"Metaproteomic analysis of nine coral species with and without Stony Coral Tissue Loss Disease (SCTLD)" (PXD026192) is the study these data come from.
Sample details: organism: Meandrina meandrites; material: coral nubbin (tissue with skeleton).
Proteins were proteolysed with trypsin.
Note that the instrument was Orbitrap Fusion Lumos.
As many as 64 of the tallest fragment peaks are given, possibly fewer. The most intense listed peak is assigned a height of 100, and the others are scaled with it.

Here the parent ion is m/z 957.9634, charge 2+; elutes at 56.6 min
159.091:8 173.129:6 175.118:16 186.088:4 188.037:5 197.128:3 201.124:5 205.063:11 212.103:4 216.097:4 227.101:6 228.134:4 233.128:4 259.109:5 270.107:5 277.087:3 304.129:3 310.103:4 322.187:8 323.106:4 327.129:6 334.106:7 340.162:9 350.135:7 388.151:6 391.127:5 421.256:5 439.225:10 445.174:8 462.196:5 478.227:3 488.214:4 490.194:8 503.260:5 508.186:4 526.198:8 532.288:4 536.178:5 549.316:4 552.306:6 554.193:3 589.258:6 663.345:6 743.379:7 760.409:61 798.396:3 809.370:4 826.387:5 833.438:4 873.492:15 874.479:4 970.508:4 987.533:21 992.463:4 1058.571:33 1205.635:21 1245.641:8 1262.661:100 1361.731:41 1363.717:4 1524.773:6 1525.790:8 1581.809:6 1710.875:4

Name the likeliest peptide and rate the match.
GM[+15.9949]EGYVGFANLPNQVFR
ID confidence: confident, 99%

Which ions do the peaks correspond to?
y1 (175.12), y2 (322.19), y3 (421.26), y4 (549.32), y6 (760.41), y7 (873.49), y8 (987.53), y9 (1058.57), y10 (1205.64), y11 (1262.66), y12 (1361.73), y14 (1581.81), b2 (205.06), b3 (334.11), b4 (391.13), b5 (554.19), y4-NH3 (532.29), y6-NH3 (743.38), y8-NH3 (970.51), y11-NH3 (1245.64), b3-CH4SO (270.11), b4-CH4SO (327.13), b5-CH4SO (490.19), b5-H2O (536.18), b6-CH4SO (589.26), a5 (526.20), internal AN (186.09), internal PN (212.10), internal NL (228.13), internal M[+15.9949]E (277.09), internal PNQ (340.16), internal EGY (350.14), internal NLPN (439.23)

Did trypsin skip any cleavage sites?
There are none.

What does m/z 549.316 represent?
m/z 549.316 is y4: the last 4 residues (QVFR), charge 1+.